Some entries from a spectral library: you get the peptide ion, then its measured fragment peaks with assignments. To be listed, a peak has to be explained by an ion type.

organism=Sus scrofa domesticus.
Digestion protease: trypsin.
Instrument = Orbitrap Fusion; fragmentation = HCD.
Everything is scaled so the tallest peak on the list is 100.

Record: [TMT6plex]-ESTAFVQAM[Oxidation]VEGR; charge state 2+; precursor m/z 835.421
• 1247.635(5) (y12-CH4SO)
• 1063.556(4) (b8)
• 1059.556(4) (y10-CH4SO)
• 992.523(3) (b7)
• 988.515(3) (y9-CH4SO)
• 864.465(10) (b6)
• 803.424(100) (prec-CH4SO 2+)
• 765.396(12) (b5)
• 742.387(3) (y7-CH4SO)
• 737.400(3) (a5)
• 618.329(8) (b4)
• 614.326(3) (y6-CH4SO)
• 446.243(5) (b2)
• 359.212(8) (b1)
• 331.217(6) (a1)
• 232.140(9) (y2)
• 230.170(23) (intact tag)
• 175.119(15) (y1)
• 120.081(6) (imm F)
How sure: almost certain